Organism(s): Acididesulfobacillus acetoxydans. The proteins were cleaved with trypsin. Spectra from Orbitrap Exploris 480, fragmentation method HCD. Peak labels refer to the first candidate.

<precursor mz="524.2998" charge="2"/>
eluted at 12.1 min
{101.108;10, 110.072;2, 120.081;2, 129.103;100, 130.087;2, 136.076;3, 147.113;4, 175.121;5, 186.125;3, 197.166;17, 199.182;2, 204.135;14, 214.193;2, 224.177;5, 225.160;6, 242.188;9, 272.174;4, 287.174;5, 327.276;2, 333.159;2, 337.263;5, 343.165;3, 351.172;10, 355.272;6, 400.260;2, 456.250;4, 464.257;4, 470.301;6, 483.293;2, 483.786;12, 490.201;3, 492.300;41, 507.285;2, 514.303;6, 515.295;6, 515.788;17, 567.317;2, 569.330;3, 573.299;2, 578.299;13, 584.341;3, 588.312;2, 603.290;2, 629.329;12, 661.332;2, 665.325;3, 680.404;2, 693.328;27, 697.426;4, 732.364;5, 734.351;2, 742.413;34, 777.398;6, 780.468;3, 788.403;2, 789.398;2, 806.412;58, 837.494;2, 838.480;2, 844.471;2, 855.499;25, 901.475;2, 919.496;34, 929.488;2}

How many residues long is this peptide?
The peptide has 9 residues.

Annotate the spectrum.
y_1	147.113
y_2	204.135
y_3	351.172
y_4	464.257
y_5	578.299
y_6	693.328
y_7	806.412
y_8	919.496
b_2	242.188
b_3	355.272
b_4	470.301
b_5	584.341
b_6	697.426
b_7	844.471
y_1-H2O	129.103
y_1-NH3	130.087
y_2-H2O	186.125
y_3-CH4SO	287.174
y_3-H2O	333.159
y_4-CH4SO	400.260
y_5-CH4SO	514.303
y_6-CH4SO	629.329
y_7-CH4SO	742.413
y_7-H2O	788.403
y_8-CH4SO	855.499
b_2-H2O	224.177
b_2-NH3	225.160
b_3-H2O	337.263
b_5-NH3	567.317
b_6-NH3	680.404
b_7-CH4SO	780.468
a_1	101.108
a_2	214.193
a_3	327.276
precursor-CH4SO++	492.300
precursor-H2O++	515.295
precursor-NH3++	515.788
int IDN	343.165
int LIDN	456.250
int DNLM(+15.99)	490.201

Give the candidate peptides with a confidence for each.
* KLIDNLM(+15.99)GK, probability 99%

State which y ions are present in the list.
y1, y2, y3, y4, y5, y6, y7 and y8.

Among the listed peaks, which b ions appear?
b2, b3, b4, b5, b6 and b7.

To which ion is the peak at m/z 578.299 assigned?
The signal at m/z 578.299 is annotated y_5: the last 5 residues (NLMGK), charge 1+.